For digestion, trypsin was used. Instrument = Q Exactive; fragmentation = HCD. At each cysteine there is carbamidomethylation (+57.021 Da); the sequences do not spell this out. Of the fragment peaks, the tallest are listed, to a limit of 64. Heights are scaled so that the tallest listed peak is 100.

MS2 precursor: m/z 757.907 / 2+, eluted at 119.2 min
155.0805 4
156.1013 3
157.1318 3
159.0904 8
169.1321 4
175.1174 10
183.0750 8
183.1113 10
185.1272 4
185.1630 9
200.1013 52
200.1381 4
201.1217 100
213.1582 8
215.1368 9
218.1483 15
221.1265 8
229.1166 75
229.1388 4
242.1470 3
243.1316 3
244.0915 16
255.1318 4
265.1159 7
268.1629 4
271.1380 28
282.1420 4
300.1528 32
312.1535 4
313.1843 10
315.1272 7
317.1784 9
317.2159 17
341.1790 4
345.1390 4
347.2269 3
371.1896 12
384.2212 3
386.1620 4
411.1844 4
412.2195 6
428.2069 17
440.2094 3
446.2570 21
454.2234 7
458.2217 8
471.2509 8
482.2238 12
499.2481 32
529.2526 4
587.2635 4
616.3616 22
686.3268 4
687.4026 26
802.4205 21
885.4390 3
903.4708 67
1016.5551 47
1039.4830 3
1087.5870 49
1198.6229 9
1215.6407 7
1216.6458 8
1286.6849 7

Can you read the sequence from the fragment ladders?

The precursor m/z of 757.907 at charge 2+ translates to a neutral mass of 1513.799 Da.

The y ladder begins at 19.018 (water plus a proton) and is read from the C-terminus:
y2 218.1483: +199.1305 = a mass that would fit A + K
y3 317.2159: +99.0676 = V
y4 446.2570: +129.0411 = E
y6 616.3616: +170.1046 = a mass that would fit A + V, or G + L/I
y7 687.4026: +71.0410 = A
y8 802.4205: +115.0179 = D
y9 903.4708: +101.0503 = T
y10 1016.5551: +113.0843 = L/I
y11 1087.5870: +71.0319 = A
y12 1215.6407: +128.0537 = Q
y13 1286.6849: +71.0442 = A
Remaining mass between the last y ion and MH+: 228.12 = a mass that would fit D + L/I, or E + V

b series | from N-terminus | start H+ (1.007):
b2 229.1166: +228.1093 = a mass that would fit D + L/I, or E + V, or M + P
b3 300.1528: +71.0362 = A
b4 428.2069: +128.0541 = Q
b5 499.2481: +71.0412 = A

Partial sequence: <228.1093>AQALTDA<170.1046>EV<199.1305>. I and L are not distinguished.

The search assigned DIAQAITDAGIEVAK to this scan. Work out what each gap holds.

DI accounts for the 228.1093 gap (calc. 228.111).
GI accounts for the 170.1046 gap (calc. 170.106).
AK accounts for the 199.1305 gap (calc. 199.132).
Whole peptide: calculated 1513.799 Da, measured 1513.799.

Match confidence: 99%
Ion assignments: 157.1318 is int. IA-CO | 185.1272 is int. IA | 200.1013 is int. AQ | 200.1381 is y2-H2O | 201.1217 is a2 | 215.1368 is int. IT | 218.1483 is y2 | 229.1166 is b2 | 242.1470 is int. AGI | 243.1316 is int. IE | 244.0915 is int. DAG | 271.1380 is int. AQA | 282.1420 is b3-H2O | 300.1528 is b3 | 313.1843 is int. IAQ | 317.2159 is y3 | 345.1390 is int. TDAG | 371.1896 is int. AGIE | 384.2212 is int. IAQA | 411.1844 is b4-NH3 | 428.2069 is b4 | 446.2570 is y4 | 471.2509 is a5 | 482.2238 is b5-NH3 | 499.2481 is b5 | 616.3616 is y6 | 687.4026 is y7 | 802.4205 is y8 | 903.4708 is y9 | 1016.5551 is y10 | 1087.5870 is y11 | 1198.6229 is y12-NH3 | 1215.6407 is y12 | 1216.6458 is y12 isotope | 1286.6849 is y13